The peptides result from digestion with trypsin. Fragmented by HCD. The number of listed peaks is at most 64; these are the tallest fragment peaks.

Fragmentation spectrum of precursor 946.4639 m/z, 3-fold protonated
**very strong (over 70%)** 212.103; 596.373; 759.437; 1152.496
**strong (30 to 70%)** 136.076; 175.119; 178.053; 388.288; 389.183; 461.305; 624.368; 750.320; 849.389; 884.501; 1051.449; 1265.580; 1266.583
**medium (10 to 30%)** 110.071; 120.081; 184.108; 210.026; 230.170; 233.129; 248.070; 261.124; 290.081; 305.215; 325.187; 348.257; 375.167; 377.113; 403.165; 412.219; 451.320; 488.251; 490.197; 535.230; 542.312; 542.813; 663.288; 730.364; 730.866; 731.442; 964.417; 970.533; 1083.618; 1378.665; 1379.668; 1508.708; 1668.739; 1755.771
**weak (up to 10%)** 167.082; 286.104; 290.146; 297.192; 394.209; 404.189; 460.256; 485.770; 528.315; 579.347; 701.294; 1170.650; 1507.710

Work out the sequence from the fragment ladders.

The neutral mass is 2836.370 Da for the 3+ precursor at m/z 946.4639.

y ions: C-terminus first, starting mass water plus a proton (19.018):
y1 175.119: +156.101 = R
y2 290.146: +115.027 = D
y3 404.189: +114.043 = N
y4 535.230: +131.041 = M
y5 663.288: +128.058 = Q
y6 750.320: +87.032 = S
y7 849.389: +99.069 = V
y8 964.417: +115.028 = D
y9 1051.449: +87.032 = S
y10 1152.496: +101.047 = T
y11 1265.580: +113.084 = L/I
y12 1378.665: +113.085 = L/I
y13 1507.710: +129.045 = E
Gap from the last y ion to MH+: 1329.67 = a gap, not read here

b ions, from the N-terminus, starting at a proton (1.007):
b2 596.373: +595.366 = a gap that fits K(+304.21) + Y (order open)
b3 759.437: +163.064 = Y
b5 970.533: +211.096 = a gap that fits N + P (order open)
b6 1083.618: +113.085 = L/I
b7 1170.650: +87.032 = S

Joining the ladders at b 1170.650 and y 1507.710: 160.02 = C(+57.02)

These singly charged ions give only part of the sequence: [595.366]Y[211.096]LSC(cam)ELLTSDVSQMNDR. L = Leu or Ile.

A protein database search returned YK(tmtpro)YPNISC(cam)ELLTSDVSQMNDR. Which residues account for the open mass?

595.366 Da is YK(tmtpro), whose residues add up to 595.365.
211.096 Da is PN, whose residues add up to 211.096.
Calculated mass 2836.370 Da; observed 2836.370 Da.

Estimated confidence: near certain
Interpreted peaks: imm(Y) at 136.076, y1 at 175.119, int(PN-CO) at 184.108, int(PN) at 212.103, int(YP-CO) at 233.129, int(SC(cam)) at 248.070, int(YP) at 261.124, int(C(cam)E) at 290.081, y2 at 290.146, whole tag at 305.215, int(PNI) at 325.187, int(YPN) at 375.167, int(SC(cam)E) at 377.113, int(C(cam)EL) at 403.165, y3 at 404.189, int(PNIS) at 412.219, b5++ at 485.770, int(YPNI) at 488.251, int(ISC(cam)E) at 490.197, y4 at 535.230, b6++ at 542.312, b6++ iso1 at 542.813, b2-NH3 at 579.347, b2 at 596.373, y5 at 663.288, int(PNISC(cam)E) at 701.294, b9++ at 730.364, b9++ iso1 at 730.866, a3 at 731.442, y6 at 750.320, b3 at 759.437, y7 at 849.389, y8 at 964.417, b5 at 970.533, y9 at 1051.449, b6 at 1083.618, y10 at 1152.496, b7 at 1170.650, y11 at 1265.580, y11 iso1 at 1266.583, y12 at 1378.665, y12 iso1 at 1379.668, y13 at 1507.710, y13 iso1 at 1508.708